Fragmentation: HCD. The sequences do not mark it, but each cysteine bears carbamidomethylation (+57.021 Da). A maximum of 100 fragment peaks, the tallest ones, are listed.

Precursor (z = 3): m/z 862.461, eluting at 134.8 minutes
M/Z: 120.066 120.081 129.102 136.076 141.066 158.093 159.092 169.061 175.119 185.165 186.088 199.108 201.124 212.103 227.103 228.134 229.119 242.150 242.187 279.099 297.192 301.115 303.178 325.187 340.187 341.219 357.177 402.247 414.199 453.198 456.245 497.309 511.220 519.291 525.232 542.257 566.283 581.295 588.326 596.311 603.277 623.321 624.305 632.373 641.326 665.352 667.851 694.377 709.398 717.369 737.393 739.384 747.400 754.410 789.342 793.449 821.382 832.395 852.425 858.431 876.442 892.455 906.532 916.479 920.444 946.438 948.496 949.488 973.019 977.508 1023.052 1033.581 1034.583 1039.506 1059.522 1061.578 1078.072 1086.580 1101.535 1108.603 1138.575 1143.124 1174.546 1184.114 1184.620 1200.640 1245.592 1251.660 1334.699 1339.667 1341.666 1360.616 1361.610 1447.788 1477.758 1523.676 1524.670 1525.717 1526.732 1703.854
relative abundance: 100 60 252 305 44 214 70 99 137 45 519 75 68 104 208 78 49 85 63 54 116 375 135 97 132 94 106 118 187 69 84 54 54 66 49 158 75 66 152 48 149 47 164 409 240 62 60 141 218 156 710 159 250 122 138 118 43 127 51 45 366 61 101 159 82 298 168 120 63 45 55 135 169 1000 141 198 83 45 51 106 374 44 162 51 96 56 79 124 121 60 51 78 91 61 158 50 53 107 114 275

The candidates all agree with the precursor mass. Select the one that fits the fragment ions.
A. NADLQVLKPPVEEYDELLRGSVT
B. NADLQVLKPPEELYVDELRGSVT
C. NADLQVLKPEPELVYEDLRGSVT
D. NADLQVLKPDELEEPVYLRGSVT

C: NADLQVLKPEPELVYEDLRGSVT. Matched b and y fragment ions: 18 for A, 24 for B, 28 for C and 18 for D.

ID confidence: probable
Peak identities:
1039.506  y9
186.088  b2
632.373  y6
301.115  b3
1138.575  y10
876.442  y8
136.076  immonium Y
1703.854  y15
747.400  y7
641.326  b6
158.093  a2
227.103  int(PE)
414.199  b4
624.305  b6-NH3
916.479  y16 2+
739.384  y13 2+
542.257  b5
1477.758  y13
340.187  int(PEL)
1251.660  y11
754.410  b7
1334.699  b12
1108.603  b10
357.177  int(DLQ)
120.066  y1
169.061  b2-NH3
1184.620  b21 2+ M+1
341.219  int(LQV)
242.150  int(LQ)
456.245  int(DLQV)
1078.072  y19-NH3 2+
228.134  int(QV)
199.108  int(PE-CO)
566.283  int(PEPEL)
453.198  int(PEPE)
201.124  y2-H2O
519.291  y5
242.187  int(LK)
973.019  y17 2+
665.352  int(PEPELV)
1447.788  b13
667.851  b12 2+
1200.640  y21 2+
852.425  y15 2+
1184.114  b21 2+
525.232  b5-NH3
229.119  int(DL)
623.321  b6-H2O
858.431  y8-H2O
1086.580  y19 2+
1143.124  y20 2+